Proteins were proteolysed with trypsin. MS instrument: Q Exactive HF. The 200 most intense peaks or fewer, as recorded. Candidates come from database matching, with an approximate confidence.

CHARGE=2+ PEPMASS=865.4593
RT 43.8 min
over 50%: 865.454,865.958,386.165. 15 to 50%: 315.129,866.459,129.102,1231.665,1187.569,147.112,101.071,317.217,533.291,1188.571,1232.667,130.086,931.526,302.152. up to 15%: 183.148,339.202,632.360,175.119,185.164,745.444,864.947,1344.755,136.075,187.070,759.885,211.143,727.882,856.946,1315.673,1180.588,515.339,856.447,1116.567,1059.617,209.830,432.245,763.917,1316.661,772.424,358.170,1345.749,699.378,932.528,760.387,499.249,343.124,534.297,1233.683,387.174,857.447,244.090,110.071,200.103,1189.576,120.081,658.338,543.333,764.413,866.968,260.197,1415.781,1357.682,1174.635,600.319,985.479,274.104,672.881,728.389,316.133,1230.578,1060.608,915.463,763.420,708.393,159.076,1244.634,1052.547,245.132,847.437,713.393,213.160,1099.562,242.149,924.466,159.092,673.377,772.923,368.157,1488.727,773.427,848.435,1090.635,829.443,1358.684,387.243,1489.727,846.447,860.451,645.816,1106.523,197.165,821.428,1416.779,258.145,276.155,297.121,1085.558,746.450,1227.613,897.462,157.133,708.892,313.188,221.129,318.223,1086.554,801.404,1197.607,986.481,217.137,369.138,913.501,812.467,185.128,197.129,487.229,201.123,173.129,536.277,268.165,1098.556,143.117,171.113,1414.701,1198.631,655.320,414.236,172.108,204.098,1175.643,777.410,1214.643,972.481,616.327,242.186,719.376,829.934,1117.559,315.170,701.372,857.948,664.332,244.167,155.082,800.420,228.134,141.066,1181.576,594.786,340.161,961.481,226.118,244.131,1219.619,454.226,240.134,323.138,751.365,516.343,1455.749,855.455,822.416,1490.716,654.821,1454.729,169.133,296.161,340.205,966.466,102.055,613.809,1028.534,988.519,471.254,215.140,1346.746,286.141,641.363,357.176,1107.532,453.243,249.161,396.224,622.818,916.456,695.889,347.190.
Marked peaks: 101.07 Q immonium | 129.10 y1-18 | 130.09 y1-17 | 143.12 internal-IG-28 | 147.11 y1 | 157.13 internal-AI-28 | 159.08 a2 | 159.09 W immonium | 171.11 internal-IG | 172.11 internal-QA-28 | 173.13 internal-VT-28 | 185.13 internal-AI | 185.16 internal-LV-28 | 187.07 b2 | 200.10 internal-QA | 201.12 internal-VT | 213.16 internal-LV | 242.15 internal-AIG | 242.19 y2-18 | 244.09 internal-DQ | 260.20 y2 | 274.10 internal-TDG | 286.14 internal-IGD | 297.12 b3-18 | 313.19 internal-QAI | 315.13 b3 | 316.13 b3 iso1 | 317.22 y3 | 318.22 y3 iso1 | 357.18 internal-AIGD | 358.17 a4 | 368.16 b4-18 | 369.14 b4-17 | 386.17 b4 | 414.24 y4-18 | 432.25 y4 | 471.25 a5 | 487.23 internal-GDKW | 499.25 b5 | 533.29 y5 | 534.30 y5 iso1 | 616.33 y11^2 | 632.36 y6 | 672.88 y12^2 | 673.38 y12^2 iso1 | 708.39 y13^2 | 708.89 y13^2 iso1 | 745.44 y7 | 746.45 y7 iso1 | 763.42 y14-18^2 | 763.92 y14-17^2 | 764.41 y14-17^2 iso1 | 772.42 y14^2 | 772.92 y14^2 iso1 | 773.43 y14^2 iso2 | 821.43 y15-17^2 | 829.93 y15^2 | 856.45 precursor-18^2 | 856.95 precursor-18^2 iso1 | 857.45 precursor-18^2 iso2 | 857.95 precursor-18^2 iso3 | 865.45 precursor^2 | 865.96 precursor^2 iso1 | 866.46 precursor^2 iso2 | 866.97 precursor^2 iso3 | 913.50 y8-18 | 931.53 y8 | 932.53 y8 iso1 | 985.48 b9 | 986.48 b9 iso1 | 1059.62 y9 | 1098.56 b10 | 1174.64 y10 | 1175.64 y10 iso1 | 1180.59 b11-17 | 1214.64 y11-17 | 1231.67 y11 | 1232.67 y11 iso1 | 1344.76 y12 | 1345.75 y12 iso1 | 1346.75 y12 iso2 | 1415.78 y13 | 1416.78 y13 iso1
Ranked matches:
#1 ADQAIGDKWLVTDGLK (0.99)
Elemental formula: C77H124N20O25 | Calculated monoisotopic mass: 1728.9046 Da | Precursor error: -0.3 ppm | Matched intensity: 61% | Backbone bonds with an ion: 15 of 15 | Order not fixed by the main ion series: none